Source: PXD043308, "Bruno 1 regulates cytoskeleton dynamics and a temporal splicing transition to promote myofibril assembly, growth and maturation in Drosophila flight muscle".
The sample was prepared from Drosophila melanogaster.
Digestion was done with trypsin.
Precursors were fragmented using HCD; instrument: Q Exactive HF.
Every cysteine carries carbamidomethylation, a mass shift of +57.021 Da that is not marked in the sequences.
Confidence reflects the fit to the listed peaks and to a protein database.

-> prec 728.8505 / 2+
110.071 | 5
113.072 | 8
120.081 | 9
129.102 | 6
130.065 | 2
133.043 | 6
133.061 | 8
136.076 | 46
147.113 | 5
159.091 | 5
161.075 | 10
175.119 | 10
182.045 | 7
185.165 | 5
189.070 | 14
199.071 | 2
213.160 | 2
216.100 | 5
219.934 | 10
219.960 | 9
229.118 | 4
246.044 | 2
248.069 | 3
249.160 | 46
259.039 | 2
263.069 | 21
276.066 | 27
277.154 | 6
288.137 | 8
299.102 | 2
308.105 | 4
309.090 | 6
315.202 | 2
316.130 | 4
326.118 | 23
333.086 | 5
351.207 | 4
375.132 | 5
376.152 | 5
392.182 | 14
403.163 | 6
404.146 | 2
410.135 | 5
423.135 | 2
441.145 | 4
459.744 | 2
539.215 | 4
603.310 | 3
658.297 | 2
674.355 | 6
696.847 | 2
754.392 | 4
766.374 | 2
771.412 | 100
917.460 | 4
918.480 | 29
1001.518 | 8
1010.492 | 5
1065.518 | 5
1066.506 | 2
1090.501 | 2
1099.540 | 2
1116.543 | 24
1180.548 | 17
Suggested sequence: YIDM(ox)FPNSNALR (confidence 0.99)
Chemical formula: C64H97N17O20S
Error: +3.3 ppm
Backbone bonds with an ion: 6 of 11
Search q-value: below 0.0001
Neutral mass: 1455.686 Da
Peaks accounted for: 120.081 is Imm-F, 136.076 is Imm-Y, 175.119 is y(1), 229.118 is int(ID), 249.160 is a(2), 263.069 is int(DM(ox)), 277.154 is b(2), 376.152 is int(IDM(ox)), 392.182 is b(3), 410.135 is int(DM(ox)F), 459.744 is y(8)++, 539.215 is b(4), 674.355 is y(6), 696.847 is p-CH4SO++, 754.392 is y(7)-NH3, 771.412 is y(7), 918.480 is y(8), 1001.518 is y(9)-CH4SO, 1065.518 is y(9), 1116.543 is y(10)-CH4SO, 1180.548 is y(10)